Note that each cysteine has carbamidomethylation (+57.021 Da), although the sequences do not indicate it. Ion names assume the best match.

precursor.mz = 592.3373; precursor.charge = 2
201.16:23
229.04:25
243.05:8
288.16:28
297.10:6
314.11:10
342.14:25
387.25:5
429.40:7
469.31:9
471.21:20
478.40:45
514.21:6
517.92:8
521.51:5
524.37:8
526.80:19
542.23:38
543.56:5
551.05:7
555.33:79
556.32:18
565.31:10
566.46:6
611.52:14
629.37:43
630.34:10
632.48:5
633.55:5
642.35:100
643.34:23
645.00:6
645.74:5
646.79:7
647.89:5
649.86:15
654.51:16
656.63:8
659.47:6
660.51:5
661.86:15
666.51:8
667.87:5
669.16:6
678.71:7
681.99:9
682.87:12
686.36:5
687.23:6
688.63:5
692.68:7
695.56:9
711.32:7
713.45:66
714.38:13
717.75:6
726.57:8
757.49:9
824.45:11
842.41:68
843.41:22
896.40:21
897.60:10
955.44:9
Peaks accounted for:
201.16: a2
229.04: b2
288.16: y2
314.11: a3
342.14: b3
387.25: y3
471.21: b4
478.40: y9++
514.21: a5
524.37: b5-H2O
542.23: b5
555.33: y5
556.32: y5 iso1
629.37: b6
630.34: b6 iso1
642.35: y6
643.34: y6 iso1
713.45: y7
714.38: y7 iso1
824.45: y8-H2O
842.41: y8
843.41: y8 iso1
896.40: b9
955.44: y9
Ranked matches: {"DLIEASPAVRL": 0.99}
PTMs: none
Chemical formula: C52H90N14O17
Share of listed intensity explained: 69%
Protein match: Phenylalanine--tRNA ligase alpha subunit (frs2, O42870)
Species: Schizosaccharomyces pombe

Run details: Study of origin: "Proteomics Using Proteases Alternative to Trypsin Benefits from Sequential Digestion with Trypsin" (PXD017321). The material is from Schizosaccharomyces pombe OY26. Setup: LTQ Orbitrap Elite, CID. Fragment masses are of low resolution, good to about 0.5 m/z.